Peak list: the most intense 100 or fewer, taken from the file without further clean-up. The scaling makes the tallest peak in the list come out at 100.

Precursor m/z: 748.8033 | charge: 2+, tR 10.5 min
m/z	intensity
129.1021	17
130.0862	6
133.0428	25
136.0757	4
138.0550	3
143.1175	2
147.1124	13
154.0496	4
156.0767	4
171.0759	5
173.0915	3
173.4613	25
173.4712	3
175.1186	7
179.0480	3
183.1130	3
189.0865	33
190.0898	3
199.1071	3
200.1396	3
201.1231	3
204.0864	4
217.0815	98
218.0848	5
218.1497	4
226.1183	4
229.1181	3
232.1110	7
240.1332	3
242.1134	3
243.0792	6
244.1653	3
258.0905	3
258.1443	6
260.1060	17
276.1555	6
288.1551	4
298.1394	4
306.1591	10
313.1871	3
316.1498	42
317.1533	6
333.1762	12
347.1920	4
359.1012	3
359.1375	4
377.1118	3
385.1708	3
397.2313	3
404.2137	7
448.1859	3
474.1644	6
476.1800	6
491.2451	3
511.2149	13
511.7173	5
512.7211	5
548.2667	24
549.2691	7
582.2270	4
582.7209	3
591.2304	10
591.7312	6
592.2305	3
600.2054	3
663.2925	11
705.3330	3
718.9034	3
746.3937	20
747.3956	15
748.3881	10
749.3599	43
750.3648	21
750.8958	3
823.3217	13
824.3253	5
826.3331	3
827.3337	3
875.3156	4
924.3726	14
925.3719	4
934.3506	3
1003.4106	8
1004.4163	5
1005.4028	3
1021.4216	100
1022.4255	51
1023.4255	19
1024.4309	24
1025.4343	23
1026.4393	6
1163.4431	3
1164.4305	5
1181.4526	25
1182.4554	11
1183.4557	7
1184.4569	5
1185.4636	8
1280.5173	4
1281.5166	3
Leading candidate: SEVC(+57.02)PTC(+57.02)DGSGAEK, 99%
Mods: carbamidomethylation on C4 and carbamidomethylation on C7; Monoisotopic mass: 1495.5919 Da; Matched intensity: 68%; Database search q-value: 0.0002; Stretches of unproven order: S1-E2
Annotated peaks: 147.11 -> y1, 276.16 -> y2, 347.19 -> y3, 404.21 -> y4, 491.25 -> y5, 548.27 -> y6, 663.29 -> y7, 823.32 -> y8, 924.37 -> y9, 1021.42 -> y10, 511.21 -> y10++, 1181.45 -> y11, 591.23 -> y11++, 1280.52 -> y12, 217.08 -> b2, 316.15 -> b3, 476.18 -> b4, 129.10 -> y1-H2O, 130.09 -> y1-NH3, 258.14 -> y2-H2O, 1003.41 -> y10-H2O, 1163.44 -> y11-H2O, 1164.43 -> y11-NH3, 582.23 -> y11-H2O++, 582.72 -> y11-NH3++, 298.14 -> b3-H2O, 189.09 -> a2, 288.16 -> a3, 448.19 -> a4, 199.11 -> int. PT, 201.12 -> int. EV-CO, 229.12 -> int. EV, 232.11 -> int. VC(+57.02)-CO, 258.09 -> int. C(+57.02)P, 260.11 -> int. VC(+57.02), 359.10 -> int. TC(+57.02)D-H2O, 359.14 -> int. C(+57.02)PT, 377.11 -> int. TC(+57.02)D, 474.16 -> int. PTC(+57.02)D, 133.04 -> imm. C(cam), 190.09 -> a2 iso1, 218.08 -> b2 iso1, 317.15 -> b3 iso1, 511.72 -> y10++ iso1, 549.27 -> y6 iso1, 591.73 -> y11++ iso1, 592.23 -> y11++ iso2, 824.33 -> y8 iso1, 925.37 -> y9 iso1, 1004.42 -> y10-H2O iso1, 1022.43 -> y10 iso1, 1023.43 -> y10 iso2, 1182.46 -> y11 iso1, 1183.46 -> y11 iso2, 1184.46 -> y11 iso3, 1281.52 -> y12 iso1

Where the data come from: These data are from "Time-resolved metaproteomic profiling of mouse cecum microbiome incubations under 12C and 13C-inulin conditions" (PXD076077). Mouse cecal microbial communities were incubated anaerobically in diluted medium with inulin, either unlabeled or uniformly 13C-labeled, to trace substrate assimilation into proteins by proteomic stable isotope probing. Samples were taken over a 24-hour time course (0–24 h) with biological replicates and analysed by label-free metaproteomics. The digestion used trypsin. Run on Orbitrap Fusion, fragmented with HCD.